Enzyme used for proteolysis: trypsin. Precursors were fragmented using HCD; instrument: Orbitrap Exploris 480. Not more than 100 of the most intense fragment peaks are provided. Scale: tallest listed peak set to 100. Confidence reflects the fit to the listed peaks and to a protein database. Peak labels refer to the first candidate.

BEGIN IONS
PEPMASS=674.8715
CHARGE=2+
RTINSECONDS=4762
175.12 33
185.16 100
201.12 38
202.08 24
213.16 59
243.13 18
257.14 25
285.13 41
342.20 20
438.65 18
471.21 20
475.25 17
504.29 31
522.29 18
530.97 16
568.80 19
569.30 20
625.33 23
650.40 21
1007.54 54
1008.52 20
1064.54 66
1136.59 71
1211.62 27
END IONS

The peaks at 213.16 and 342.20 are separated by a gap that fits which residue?
Measured gap 129.04 versus residue mass 129.04: a match to glutamate (E).

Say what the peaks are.
185.16 -> a2, 213.16 -> b2, 243.13 -> int. LE, 342.20 -> b3, 504.29 -> y4-H2O, 522.29 -> y4, 568.80 -> y9^2, 569.30 -> y9^2 isotope, 625.33 -> y10^2, 650.40 -> y5, 1007.54 -> y8, 1136.59 -> y9

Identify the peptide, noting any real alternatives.
#1 VLEEEVKEFVK, probability 99%

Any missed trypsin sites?
Yes: after K7 (1 in all).

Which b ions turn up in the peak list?
b2 and b3.